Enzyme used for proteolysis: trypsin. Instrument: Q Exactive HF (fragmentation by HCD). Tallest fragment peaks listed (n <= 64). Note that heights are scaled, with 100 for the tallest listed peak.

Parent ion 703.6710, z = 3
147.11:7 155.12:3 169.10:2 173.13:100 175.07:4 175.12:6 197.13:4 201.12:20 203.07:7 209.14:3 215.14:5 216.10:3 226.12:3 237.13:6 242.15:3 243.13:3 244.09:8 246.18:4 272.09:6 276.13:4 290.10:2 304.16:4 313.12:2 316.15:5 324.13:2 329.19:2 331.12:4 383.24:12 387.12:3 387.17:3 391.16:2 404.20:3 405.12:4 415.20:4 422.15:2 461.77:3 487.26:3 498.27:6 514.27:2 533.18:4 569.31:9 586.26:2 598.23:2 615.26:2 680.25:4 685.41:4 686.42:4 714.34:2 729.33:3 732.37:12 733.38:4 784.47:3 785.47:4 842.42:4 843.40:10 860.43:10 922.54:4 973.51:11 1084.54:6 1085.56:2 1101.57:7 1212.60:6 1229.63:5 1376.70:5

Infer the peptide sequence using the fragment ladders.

The precursor has m/z 703.6710 and charge 3+, which gives a neutral mass of 2107.991 Da.

From the C-terminus, the y series, with water plus one proton (19.018) as its origin:
y1 147.11: +128.09 = K
y2 246.18: +99.07 = V
y3 383.24: +137.06 = H
y4 498.27: +115.03 = D
y5 569.31: +71.04 = A
y6 732.37: +163.06 = Y
y7 860.43: +128.06 = Q
y8 973.51: +113.08 = L/I
y9 1101.57: +128.06 = Q
y10 1229.63: +128.06 = Q
y11 1376.70: +147.07 = F
From the final y ion to the full peptide (MH+): 732.30 = a stretch that the mass alone does not identify

The b series is read from the N-terminus and starts from a proton (1.007):
b2 201.12: +200.11 = perhaps L/I + S, or T + V (order unknown)
b3 316.15: +115.03 = D

Across the two ladders, b 316.15 to the complement of y 1376.70: 417.16 = a stretch that the mass alone does not identify

Together the steps give [gap 200.11]D[gap 417.16]FQQLQYADHVK, with each open stretch written as its mass. Read L as L or I.

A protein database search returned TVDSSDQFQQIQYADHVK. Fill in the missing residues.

The gap of 200.11 is TV, calculated 200.116.
The gap of 417.16 is SSDQ, calculated 417.150.
Total: 2107.981 Da calculated, 2107.991 Da from the precursor.

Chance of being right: 99%
Annotation: a2+ 173.13; b2+ 201.12; y6+ 732.37; y3+ 383.24; y8+ 973.51; y7+ 860.43; y7-NH3+ 843.40; y5+ 569.31; int. DQ 244.09; int. DS 203.07; y9+ 1101.57; y1+ 147.11; y4+ 498.27; int. DSS-H2O 272.09; y10-NH3+ 1212.60; int. HV 237.13; y9-NH3+ 1084.54; y11+ 1376.70; b3+ 316.15; y10+ 1229.63; int. QF 276.13; y7-H2O+ 842.42; int. DSSD 405.12; int. SS 175.07; y2+ 246.18; int. SDQ 331.12; int. HV-CO 209.14; int. QI 242.15; y8++ 487.26; int. DQ-CO 216.10; int. ADH 324.13; int. SDQ-H2O 313.12; int. DQF 391.16; int. DSS 290.10